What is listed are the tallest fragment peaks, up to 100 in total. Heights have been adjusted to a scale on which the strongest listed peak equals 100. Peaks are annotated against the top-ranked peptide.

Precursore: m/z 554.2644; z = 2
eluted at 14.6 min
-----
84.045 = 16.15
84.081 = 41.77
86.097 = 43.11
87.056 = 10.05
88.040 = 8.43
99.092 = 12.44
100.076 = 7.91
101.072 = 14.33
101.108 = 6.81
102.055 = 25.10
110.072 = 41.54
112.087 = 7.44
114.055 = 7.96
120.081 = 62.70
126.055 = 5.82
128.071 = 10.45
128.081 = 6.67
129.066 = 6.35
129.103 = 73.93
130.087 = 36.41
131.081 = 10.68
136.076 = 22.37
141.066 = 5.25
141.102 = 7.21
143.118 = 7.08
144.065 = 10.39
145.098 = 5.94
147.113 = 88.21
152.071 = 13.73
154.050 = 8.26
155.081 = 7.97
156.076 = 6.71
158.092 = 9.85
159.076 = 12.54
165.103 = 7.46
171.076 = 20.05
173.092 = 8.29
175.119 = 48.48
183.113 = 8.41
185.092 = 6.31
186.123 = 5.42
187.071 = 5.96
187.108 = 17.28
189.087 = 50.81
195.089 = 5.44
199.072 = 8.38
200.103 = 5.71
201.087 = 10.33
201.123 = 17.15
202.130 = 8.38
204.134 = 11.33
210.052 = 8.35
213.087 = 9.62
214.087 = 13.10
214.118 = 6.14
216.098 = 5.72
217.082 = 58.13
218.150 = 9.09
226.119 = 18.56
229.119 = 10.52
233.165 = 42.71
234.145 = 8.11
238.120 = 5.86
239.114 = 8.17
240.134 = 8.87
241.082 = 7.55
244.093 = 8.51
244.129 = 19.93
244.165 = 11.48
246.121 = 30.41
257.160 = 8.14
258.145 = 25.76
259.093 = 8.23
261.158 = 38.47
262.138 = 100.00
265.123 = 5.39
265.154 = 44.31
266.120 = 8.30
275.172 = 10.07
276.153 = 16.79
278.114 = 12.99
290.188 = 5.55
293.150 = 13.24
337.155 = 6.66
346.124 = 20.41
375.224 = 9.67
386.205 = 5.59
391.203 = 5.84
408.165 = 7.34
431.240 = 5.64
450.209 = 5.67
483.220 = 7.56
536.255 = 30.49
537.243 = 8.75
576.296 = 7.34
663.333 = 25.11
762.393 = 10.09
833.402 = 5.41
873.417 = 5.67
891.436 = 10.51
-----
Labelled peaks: 84.05 Imm-E-H2O, 84.08 Imm-K-NH3, 101.07 Imm-Q, 101.11 Imm-K, 102.06 Imm-E, 129.10 y1-H2O, 130.09 y1-NH3, 147.11 y1, 189.09 a2, 199.07 b2-H2O, 217.08 b2, 257.16 y2-H2O, 258.15 y2-NH3, 275.17 y2, 346.12 b3, 386.21 y3-H2O, 576.30 y5, 663.33 y6, 762.39 y7, 873.42 y8-H2O, 891.44 y8
Top hit: SEEVSTAEQK [99%]
Mods: none; Monoisotopic mass: 1106.5091 Da; Mass error: +4.6 ppm; Intensity explained: 33%; Cleavages seen: 6 of 9; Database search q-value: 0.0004; From protein: Protein timeless homolog (tim-1, G5EDN3); Residues: 235-244; Species: Caenorhabditis elegans; Observed mass: 1106.514 Da

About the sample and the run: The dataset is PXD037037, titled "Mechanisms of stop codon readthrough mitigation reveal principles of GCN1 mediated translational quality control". Species in the dataset: Caenorhabditis elegans and Homo sapiens. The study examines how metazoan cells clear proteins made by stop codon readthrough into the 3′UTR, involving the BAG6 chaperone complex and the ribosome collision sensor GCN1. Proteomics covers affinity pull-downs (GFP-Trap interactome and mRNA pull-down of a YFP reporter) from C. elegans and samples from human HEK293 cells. The protein sample was treated with trypsin for digestion. MS/MS on Q Exactive HF, fragmentation by HCD.